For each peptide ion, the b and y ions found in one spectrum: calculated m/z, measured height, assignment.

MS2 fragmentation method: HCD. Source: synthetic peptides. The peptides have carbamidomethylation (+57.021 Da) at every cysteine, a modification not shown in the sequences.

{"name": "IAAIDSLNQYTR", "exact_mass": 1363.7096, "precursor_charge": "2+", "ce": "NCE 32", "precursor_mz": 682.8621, "moz": [175.119, 185.128, 256.166, 276.167, 369.250, 397.711, 439.230, 441.227, 484.277, 498.741, 555.283, 567.289, 571.309, 590.801, 626.320, 681.331, 684.393, 794.416, 798.436, 881.448, 926.494, 996.474, 1109.559, 1180.596, 1190.605, 1251.633], "y": [9, 100, 86, 8, 3, 1, 11, 1, 2, 1, 1, 8, 2, 1, 1, 30, 1, 14, 1, 46, 1, 91, 26, 33, 1, 13], "label": ["y1", "b2", "b3", "y2", "b4", "y6 2+", "y3", "y7 2+", "b5", "y8 2+", "y9 2+", "y4", "b6", "y10 2+", "y11 2+", "y5", "b7", "y6", "b8", "y7", "b9", "y8", "y9", "y10", "b11", "y11"]}

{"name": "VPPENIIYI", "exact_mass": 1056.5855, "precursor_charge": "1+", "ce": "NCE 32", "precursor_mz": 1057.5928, "moz": [197.128, 294.181, 537.267, 650.351, 763.435, 926.498, 958.524], "y": [41, 9, 26, 100, 54, 14, 100], "label": ["b2", "b3", "b5", "b6", "b7", "b8", "y8"]}

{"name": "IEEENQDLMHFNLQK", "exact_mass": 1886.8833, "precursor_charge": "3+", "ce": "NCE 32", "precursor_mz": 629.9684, "moz": [147.113, 243.134, 275.171, 372.177, 388.255, 393.716, 502.298, 515.779, 637.322, 649.367, 694.343, 758.864, 786.426, 823.386, 858.348, 871.396, 887.907, 917.466, 1030.550, 1145.577, 1273.636, 1500.642, 1516.721], "y": [41, 100, 24, 13, 13, 11, 27, 9, 9, 39, 33, 19, 64, 46, 4, 12, 36, 35, 23, 28, 6, 7, 4], "label": ["y1", "b2", "y2", "b3", "y3", "y6 2+", "y4", "y8 2+", "y10 2+", "y5", "y11 2+", "y12 2+", "y6", "y13 2+", "b7", "b14 2+", "y14 2+", "y7", "y8", "y9", "y10", "b12", "y12"]}

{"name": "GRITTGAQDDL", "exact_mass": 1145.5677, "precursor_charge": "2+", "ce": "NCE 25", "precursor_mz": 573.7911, "moz": [132.102, 214.130, 247.129, 327.214, 329.188, 362.156, 393.217, 428.262, 450.730, 490.214, 508.244, 529.309, 561.251, 586.331, 618.273, 657.368, 719.321, 785.426, 900.453, 933.452, 1015.480], "y": [38, 7, 44, 10, 18, 22, 28, 37, 20, 20, 100, 30, 4, 24, 5, 91, 10, 78, 67, 5, 90], "label": ["y1", "b2", "y2", "b3", "b7 2+", "y3", "b8 2+", "b4", "b9 2+", "y4", "b10 2+", "b5", "y5", "b6", "y6", "b7", "y7", "b8", "b9", "y9", "b10"]}

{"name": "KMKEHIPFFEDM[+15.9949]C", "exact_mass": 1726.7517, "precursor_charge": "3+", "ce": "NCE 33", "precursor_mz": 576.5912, "moz": [179.048, 260.143, 326.084, 327.673, 384.215, 388.238, 432.742, 441.111, 506.276, 517.280, 579.810, 644.331, 654.339, 701.845, 717.222, 767.423, 775.363, 961.343, 1011.544], "y": [100, 3, 8, 6, 31, 2, 2, 2, 8, 1, 8, 6, 10, 20, 1, 23, 3, 2, 1], "label": ["y1", "b2", "y2", "b5 2+", "b6 2+", "b3", "b7 2+", "y3", "b8 2+", "b4", "b9 2+", "b10 2+", "b5", "b11 2+", "y5", "b6", "b12 2+", "y7", "b8"]}

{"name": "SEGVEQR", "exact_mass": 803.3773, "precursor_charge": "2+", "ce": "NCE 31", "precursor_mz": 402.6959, "moz": [175.119, 217.082, 266.148, 274.103, 303.178, 373.172, 432.220, 531.289, 588.310, 717.353], "y": [9, 22, 1, 8, 19, 1, 19, 8, 100, 4], "label": ["y1", "b2", "y4 2+", "b3", "y2", "b4", "y3", "y4", "y5", "y6"]}

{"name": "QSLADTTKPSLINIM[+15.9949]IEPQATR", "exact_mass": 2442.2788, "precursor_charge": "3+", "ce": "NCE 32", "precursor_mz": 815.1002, "moz": [175.119, 216.098, 276.167, 286.661, 329.182, 347.204, 400.219, 481.242, 515.246, 537.784, 572.315, 685.370, 701.358, 717.341, 799.932, 814.442, 815.429, 863.980, 961.477, 965.027, 1058.059, 1074.561, 1142.605, 1188.604, 1301.688, 1369.732, 1598.857], "y": [20, 26, 6, 6, 17, 7, 6, 7, 5, 3, 100, 7, 49, 4, 3, 63, 81, 3, 34, 4, 5, 9, 4, 14, 7, 3, 10], "label": ["y1", "b2", "y2", "y5 2+", "b3", "y3", "b4", "y8 2+", "b5", "y9 2+", "y5", "b13 2+", "y6", "b7", "y14 2+", "y7", "b15 2+", "y15 2+", "y8", "y17 2+", "y19 2+", "y9", "b11", "y10", "y11", "b13", "y14"]}

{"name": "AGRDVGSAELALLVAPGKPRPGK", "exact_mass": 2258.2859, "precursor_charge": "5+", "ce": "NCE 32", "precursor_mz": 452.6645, "moz": [129.066, 147.113, 153.101, 204.134, 279.508, 285.167, 301.187, 303.187, 322.162, 336.210, 341.722, 357.680, 370.232, 400.194, 418.759, 422.201, 454.277, 457.288, 478.743, 499.262, 503.811, 514.262, 554.341, 560.353, 570.804, 616.896, 643.316, 652.414, 682.436, 714.353, 739.457, 836.510, 843.396, 907.547, 956.480, 1006.616, 1027.517, 1140.601], "y": [2, 8, 1, 2, 8, 1, 2, 2, 1, 2, 2, 3, 3, 5, 100, 20, 43, 2, 20, 4, 21, 15, 34, 17, 3, 7, 8, 5, 2, 9, 12, 20, 24, 5, 3, 2, 8, 2], "label": ["b2", "y1", "y4 3+", "y2", "y8 3+", "b3", "y3", "y9 3+", "b7 2+", "y10 3+", "y6 2+", "b8 2+", "y7 2+", "b4", "y8 2+", "b9 2+", "y9 2+", "y4", "b10 2+", "b5", "y10 2+", "b11 2+", "y5", "y11 2+", "b12 2+", "y12 2+", "b7", "y13 2+", "y6", "b8", "y7", "y8", "b9", "y9", "b10", "y10", "b11", "b12"]}

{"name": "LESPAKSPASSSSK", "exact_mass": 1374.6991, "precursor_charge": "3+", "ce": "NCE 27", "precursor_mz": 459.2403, "moz": [147.113, 234.145, 243.134, 330.166, 332.169, 408.209, 475.251, 495.241, 523.777, 566.278, 567.293, 631.815, 663.331, 713.383, 750.363], "y": [6, 4, 32, 6, 7, 4, 5, 9, 38, 4, 100, 22, 13, 4, 15], "label": ["y1", "y2", "b2", "b3", "y7 2+", "y4", "y10 2+", "y5", "y11 2+", "y6", "y12 2+", "y13 2+", "y7", "b7", "y8"]}

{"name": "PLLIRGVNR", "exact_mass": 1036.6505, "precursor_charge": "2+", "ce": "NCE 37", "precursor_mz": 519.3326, "moz": [175.119, 211.144, 289.162, 324.228, 357.722, 414.264, 437.312, 445.252, 470.806, 593.413, 749.503, 827.521, 863.546, 940.605], "y": [74, 100, 5, 38, 6, 16, 3, 35, 13, 9, 6, 5, 25, 3], "label": ["y1", "b2", "y2", "b3", "y6 2+", "y7 2+", "b4", "y4", "y8 2+", "b5", "b7", "y7", "b8", "y8"]}

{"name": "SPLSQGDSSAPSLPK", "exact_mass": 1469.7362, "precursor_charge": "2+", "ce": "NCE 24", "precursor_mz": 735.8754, "moz": [147.113, 185.092, 244.166, 298.176, 357.250, 385.208, 444.282, 513.267, 541.334, 543.775, 570.288, 587.291, 612.372, 643.833, 685.315, 692.359, 699.404, 772.347, 786.436, 859.379, 901.463, 930.416, 958.484, 1027.469, 1086.543, 1114.501, 1173.575, 1227.585, 1286.659], "y": [3, 28, 100, 46, 7, 34, 4, 32, 63, 7, 8, 8, 14, 17, 15, 37, 12, 6, 24, 5, 17, 28, 95, 1, 39, 5, 75, 32, 16], "label": ["y1", "b2", "y2", "b3", "y3", "b4", "y4", "b5", "y5", "y11 2+", "b6", "y12 2+", "y6", "y13 2+", "b7", "y14 2+", "y7", "b8", "y8", "b9", "y9", "b10", "y10", "b11", "y11", "b12", "y12", "b13", "y13"]}

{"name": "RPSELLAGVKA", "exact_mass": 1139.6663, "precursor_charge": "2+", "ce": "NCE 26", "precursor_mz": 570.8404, "moz": [218.150, 254.161, 317.218, 348.706, 374.240, 384.224, 412.735, 445.277, 462.269, 470.236, 526.317, 583.320, 696.404, 767.441, 824.462, 887.520, 923.531, 984.572], "y": [33, 1, 2, 2, 5, 3, 8, 3, 2, 2, 3, 3, 7, 10, 30, 1, 100, 3], "label": ["y2", "b2", "y3", "b6 2+", "y4", "b7 2+", "b8 2+", "y5", "b9 2+", "b4", "b10 2+", "b5", "b6", "b7", "b8", "y9", "b9", "y10"]}

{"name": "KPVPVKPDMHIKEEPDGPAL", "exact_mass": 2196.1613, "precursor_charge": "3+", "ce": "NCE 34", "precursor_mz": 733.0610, "moz": [132.102, 203.139, 226.155, 300.192, 325.223, 357.213, 422.276, 521.345, 565.313, 569.293, 621.855, 649.440, 814.945, 861.519, 920.985, 949.496, 955.473, 1242.703], "y": [13, 7, 23, 34, 100, 11, 4, 6, 11, 20, 4, 9, 18, 15, 5, 17, 7, 4], "label": ["y1", "y2", "b2", "y3", "b3", "y4", "b4", "b5", "b10 2+", "y6", "b11 2+", "b6", "b14 2+", "b8", "b16 2+", "b17 2+", "y9", "b11"]}